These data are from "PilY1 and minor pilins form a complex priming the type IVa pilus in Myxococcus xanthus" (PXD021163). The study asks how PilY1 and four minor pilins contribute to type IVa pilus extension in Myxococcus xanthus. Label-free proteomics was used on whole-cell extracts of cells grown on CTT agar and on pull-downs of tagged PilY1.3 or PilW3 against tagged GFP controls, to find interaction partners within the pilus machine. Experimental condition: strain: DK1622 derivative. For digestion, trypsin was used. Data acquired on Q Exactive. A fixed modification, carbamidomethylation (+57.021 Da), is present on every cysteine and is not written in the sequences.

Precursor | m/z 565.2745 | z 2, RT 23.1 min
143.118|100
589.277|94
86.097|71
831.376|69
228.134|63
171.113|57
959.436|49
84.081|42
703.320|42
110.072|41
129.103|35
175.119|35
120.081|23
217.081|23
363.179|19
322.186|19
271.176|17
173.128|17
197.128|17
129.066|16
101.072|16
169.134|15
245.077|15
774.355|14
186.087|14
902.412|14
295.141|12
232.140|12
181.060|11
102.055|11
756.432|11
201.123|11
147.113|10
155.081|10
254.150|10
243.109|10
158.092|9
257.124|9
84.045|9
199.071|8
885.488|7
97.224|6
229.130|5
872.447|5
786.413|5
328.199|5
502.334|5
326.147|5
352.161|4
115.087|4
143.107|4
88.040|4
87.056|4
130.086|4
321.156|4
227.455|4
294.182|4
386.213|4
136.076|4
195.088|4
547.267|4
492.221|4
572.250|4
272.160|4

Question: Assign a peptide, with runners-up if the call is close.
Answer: GLGAGANPEMGR
Conf.: confident, 99%
Alternative assignments: none

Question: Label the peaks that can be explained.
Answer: y1 175.119 | y2 232.140 | y3 363.179 | y4 492.221 | y5 589.277 | y6 703.320 | y6 2+ 352.161 | y7 774.355 | y8 831.376 | y9 902.412 | y10 959.436 | b2 171.113 | b3 228.134 | y1-NH3 158.092 | y5-NH3 572.250 | a2 143.118 | internal GA-CO 101.072 | internal GA 129.066 | internal AN 186.087 | internal GAN 243.109 | internal GAGA 257.124 | immonium E-H2O 84.045 | immonium L/I 86.097 | immonium N 87.056 | immonium E 102.055

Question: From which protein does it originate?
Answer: Cell division protein FtsZ (ftsZ, Q1D0T7), residues 67 to 78.

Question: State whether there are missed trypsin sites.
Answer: Missed sites: 0.

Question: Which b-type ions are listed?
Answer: b2 and b3.

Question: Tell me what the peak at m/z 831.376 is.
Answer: m/z 831.376 is labelled y8, which refers to the last 8 residues (GANPEMGR), charge 1+.